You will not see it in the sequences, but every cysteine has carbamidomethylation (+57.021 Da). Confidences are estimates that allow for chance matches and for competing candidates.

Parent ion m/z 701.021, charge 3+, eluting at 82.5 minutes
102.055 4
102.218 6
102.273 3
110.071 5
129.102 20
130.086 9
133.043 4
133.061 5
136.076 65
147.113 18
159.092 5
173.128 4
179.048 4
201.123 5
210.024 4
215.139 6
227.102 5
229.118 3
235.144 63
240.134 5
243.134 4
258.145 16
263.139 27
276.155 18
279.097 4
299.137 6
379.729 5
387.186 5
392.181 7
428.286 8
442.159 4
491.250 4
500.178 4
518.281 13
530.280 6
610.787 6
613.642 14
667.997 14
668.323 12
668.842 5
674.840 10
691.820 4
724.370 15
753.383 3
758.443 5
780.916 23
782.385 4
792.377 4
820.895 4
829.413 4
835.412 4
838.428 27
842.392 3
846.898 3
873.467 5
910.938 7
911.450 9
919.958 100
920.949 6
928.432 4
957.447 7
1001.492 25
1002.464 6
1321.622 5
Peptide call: VYYDLVKERSSQDLEEK [high, 99%]
Modified residues: none
Calculated monoisotopic mass: 2100.0375 Da
Matched intensity: 77%
Cleavages seen: 10 of 16
Protein match: 2-oxoglutarate dehydrogenase-like, mitochondrial (OGDHL, Q9ULD0)
Location: 894-910
Protein's organism: Homo sapiens
Assignments:
102.055 4 imm(E)
102.218 6 unassigned
102.273 3 unassigned
110.071 5 unassigned
129.102 20 y1-H2O
130.086 9 y1-NH3
133.043 4 unassigned
133.061 5 unassigned
136.076 65 imm(Y)
147.113 18 y1
159.092 5 unassigned
173.128 4 unassigned
179.048 4 unassigned
201.123 5 internal DL-CO
210.024 4 unassigned
215.139 6 internal LE-CO
227.102 5 unassigned
229.118 3 internal DL
235.144 63 a2
240.134 5 unassigned
243.134 4 internal LE
258.145 16 y2-H2O
263.139 27 b2
276.155 18 y2
279.097 4 internal YD
299.137 6 unassigned
379.729 5 unassigned
387.186 5 y3-H2O
392.181 7 internal YDL
428.286 8 unassigned
442.159 4 internal YYD
491.250 4 internal YDLV
500.178 4 unassigned
518.281 13 y4
530.280 6 unassigned
610.787 6 y10++
613.642 14 y15+++
667.997 14 y16+++
668.323 12 unassigned
668.842 5 unassigned
674.840 10 y11++
691.820 4 unassigned
724.370 15 y12++
753.383 3 b6
758.443 5 unassigned
780.916 23 y13++
782.385 4 unassigned
792.377 4 unassigned
820.895 4 unassigned
829.413 4 y14-H2O++
835.412 4 unassigned
838.428 27 y14++
842.392 3 unassigned
846.898 3 unassigned
873.467 5 unassigned
910.938 7 unassigned
911.450 9 y15-NH3++
919.958 100 y15++
920.949 6 unassigned
928.432 4 unassigned
957.447 7 unassigned
1001.492 25 y16++
1002.464 6 unassigned
1321.622 5 unassigned

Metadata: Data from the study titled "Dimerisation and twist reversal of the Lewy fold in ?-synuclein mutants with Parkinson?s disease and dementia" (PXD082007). Organism of origin: Homo sapiens. Proteolysis: trypsin. Method used for fragmentation: HCD.